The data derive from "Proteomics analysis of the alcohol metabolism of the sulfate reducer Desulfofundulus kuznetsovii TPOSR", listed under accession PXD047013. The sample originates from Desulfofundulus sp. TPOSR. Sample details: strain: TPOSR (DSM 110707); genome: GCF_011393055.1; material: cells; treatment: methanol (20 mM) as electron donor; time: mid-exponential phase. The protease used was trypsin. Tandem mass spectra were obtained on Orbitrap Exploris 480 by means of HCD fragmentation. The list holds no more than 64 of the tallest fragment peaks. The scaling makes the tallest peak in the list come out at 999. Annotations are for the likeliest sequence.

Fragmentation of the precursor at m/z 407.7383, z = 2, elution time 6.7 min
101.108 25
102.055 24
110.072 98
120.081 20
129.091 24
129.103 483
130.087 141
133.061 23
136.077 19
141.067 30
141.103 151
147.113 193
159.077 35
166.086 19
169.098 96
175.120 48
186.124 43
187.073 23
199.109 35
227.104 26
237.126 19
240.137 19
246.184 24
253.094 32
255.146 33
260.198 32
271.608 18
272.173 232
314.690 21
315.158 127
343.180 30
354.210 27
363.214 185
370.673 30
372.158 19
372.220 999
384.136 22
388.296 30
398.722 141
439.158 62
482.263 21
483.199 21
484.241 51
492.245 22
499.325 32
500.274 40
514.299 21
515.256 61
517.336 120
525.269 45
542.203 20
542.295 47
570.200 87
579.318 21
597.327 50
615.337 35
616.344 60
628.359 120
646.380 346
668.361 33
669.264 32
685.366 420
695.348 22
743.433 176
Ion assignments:
147.113	y1
260.198	y2
388.296	y3
517.336	y4
646.380	y5
743.433	y6
372.220	y6++
169.098	b2
668.361	b6
129.103	y1-H2O
130.087	y1-NH3
499.325	y4-H2O
314.690	y5-H2O++
363.214	y6-H2O++
141.103	a2
199.109	internal PE-CO
227.104	internal PE
484.241	internal PEEK
500.274	internal EEKL
597.327	internal PEEKL
101.108	K immonium
102.055	E immonium
Peptide call: APEEKLK (confident)
Modified residues: none
Chemical formula: C36H63N9O12
Matched intensity: 59%
Backbone bonds with an ion: 6 of 6
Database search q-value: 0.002
Measured neutral mass: 813.462 Da
Stretches of unproven order: none